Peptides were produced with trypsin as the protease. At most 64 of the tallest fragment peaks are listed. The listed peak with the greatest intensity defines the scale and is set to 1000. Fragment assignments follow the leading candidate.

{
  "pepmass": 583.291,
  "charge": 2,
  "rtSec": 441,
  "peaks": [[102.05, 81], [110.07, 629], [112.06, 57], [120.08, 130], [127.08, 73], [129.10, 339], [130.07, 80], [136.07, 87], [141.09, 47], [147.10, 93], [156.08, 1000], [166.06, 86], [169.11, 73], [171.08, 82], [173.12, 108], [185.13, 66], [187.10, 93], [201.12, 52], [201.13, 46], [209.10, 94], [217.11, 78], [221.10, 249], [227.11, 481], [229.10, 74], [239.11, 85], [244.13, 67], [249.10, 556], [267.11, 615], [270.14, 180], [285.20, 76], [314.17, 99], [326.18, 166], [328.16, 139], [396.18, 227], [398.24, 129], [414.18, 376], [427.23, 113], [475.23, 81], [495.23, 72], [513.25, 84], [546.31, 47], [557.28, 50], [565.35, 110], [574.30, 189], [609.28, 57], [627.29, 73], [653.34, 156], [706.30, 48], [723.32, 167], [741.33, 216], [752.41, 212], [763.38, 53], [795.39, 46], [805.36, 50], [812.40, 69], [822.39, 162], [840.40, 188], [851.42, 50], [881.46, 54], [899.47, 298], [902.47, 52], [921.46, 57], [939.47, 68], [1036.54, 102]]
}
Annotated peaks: 102.05 a1; 110.07 immonium H; 120.08 immonium F; 156.08 y1; 209.10 y2-H2O; 227.11 y2; 239.11 a2; 249.10 b2-H2O; 267.11 b2; 326.18 y3; 427.23 int. VNNV; 475.23 int. FVNN; 495.23 b4-H2O; 513.25 b4; 609.28 b5-H2O; 627.29 b5; 653.34 y6; 723.32 b6-H2O; 741.33 b6; 752.41 y7; 812.40 a7; 822.39 b7-H2O; 840.40 b7; 899.47 y8; 921.46 b8-H2O; 939.47 b8; 1036.54 y9
Peptide: EHFVNNVVAH (confidence 99%)
Modifications: none
Monoisotopic mass: 1164.5676 Da
Matched intensity: 61%
Bonds covered: 9 of 9
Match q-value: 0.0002
Termini: one end was not made by the enzyme
Residues the ladder does not order: none